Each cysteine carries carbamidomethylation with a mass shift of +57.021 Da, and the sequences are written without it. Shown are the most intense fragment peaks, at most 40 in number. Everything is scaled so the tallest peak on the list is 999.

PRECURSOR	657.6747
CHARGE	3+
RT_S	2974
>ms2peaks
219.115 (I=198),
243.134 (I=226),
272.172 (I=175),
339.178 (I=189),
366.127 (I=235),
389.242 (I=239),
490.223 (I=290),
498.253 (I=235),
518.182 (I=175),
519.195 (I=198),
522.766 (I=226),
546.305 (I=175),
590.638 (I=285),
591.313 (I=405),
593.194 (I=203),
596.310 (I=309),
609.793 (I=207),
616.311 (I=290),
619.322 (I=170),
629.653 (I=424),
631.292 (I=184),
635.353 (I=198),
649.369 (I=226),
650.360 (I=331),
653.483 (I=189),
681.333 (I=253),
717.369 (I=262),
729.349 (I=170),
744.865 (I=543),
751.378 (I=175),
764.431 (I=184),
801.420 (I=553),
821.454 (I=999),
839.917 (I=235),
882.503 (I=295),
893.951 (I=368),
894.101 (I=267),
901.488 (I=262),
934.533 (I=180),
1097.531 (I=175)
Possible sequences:
1. AIWIDSYSTIGGADFVKK: 60%
Ions assigned: 764.431 y(7), 821.454 y(8) +G, 934.533 y(9) +I, 893.951 y(16)(2+)

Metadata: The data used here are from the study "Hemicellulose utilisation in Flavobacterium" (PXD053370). Sampled organism(s): Flavobacterium sp. F52. Whole-cell proteomics of Flavobacterium strains grown on xyloglucan versus glucose as sole carbon source to identify the machinery for xyloglucan utilisation. Triplicate cultures were compared by label-free quantification, revealing an induced polysaccharide utilisation locus (XyGUL). Recorded for this sample: strain: DSM2064 (UW101); material: whole cells; medium: minimal A medium with xyloglucan. The protease used was trypsin. These spectra were measured on Orbitrap Fusion.